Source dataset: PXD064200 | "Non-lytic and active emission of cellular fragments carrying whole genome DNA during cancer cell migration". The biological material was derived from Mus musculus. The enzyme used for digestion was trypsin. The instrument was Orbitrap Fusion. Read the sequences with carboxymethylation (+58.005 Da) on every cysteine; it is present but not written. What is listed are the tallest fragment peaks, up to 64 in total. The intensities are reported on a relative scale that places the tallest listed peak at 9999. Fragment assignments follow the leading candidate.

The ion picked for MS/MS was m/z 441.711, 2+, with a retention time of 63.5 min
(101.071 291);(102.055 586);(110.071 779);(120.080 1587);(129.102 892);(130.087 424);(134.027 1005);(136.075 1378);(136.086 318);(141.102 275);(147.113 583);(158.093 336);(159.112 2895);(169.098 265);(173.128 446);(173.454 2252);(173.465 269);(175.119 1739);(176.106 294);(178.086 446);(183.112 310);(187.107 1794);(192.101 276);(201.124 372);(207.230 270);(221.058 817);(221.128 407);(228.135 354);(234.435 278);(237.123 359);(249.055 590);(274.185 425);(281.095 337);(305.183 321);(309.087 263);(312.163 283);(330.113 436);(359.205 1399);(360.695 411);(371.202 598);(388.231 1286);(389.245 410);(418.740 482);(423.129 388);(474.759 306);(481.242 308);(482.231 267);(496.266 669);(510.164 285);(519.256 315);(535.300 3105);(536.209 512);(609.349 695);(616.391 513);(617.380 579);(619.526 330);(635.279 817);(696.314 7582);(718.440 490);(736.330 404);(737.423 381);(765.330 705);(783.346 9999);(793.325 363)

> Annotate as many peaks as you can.
175.119 is y1 +R; 274.185 is y2 +V; 388.231 is y3 +N; 535.300 is y4 +F; 696.314 is y5 +C; 783.346 is y6 +S; 187.107 is b2 +VS; 158.093 is y1-NH3; 371.202 is y3-NH3; 765.330 is y6-H2O; 169.098 is b2-H2O; 330.113 is b3-H2O; 159.112 is a2; 221.058 is int SC-CO; 249.055 is int SC; 510.164 is int SCFN; 120.080 is imm F

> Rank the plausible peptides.
VSCFNVR
Certainty: high

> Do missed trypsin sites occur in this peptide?
Zero.

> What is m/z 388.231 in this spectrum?
The ion observed at m/z 388.231 is y3. It represents the last 3 residues (NVR), charge 1+.

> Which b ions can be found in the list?
b2.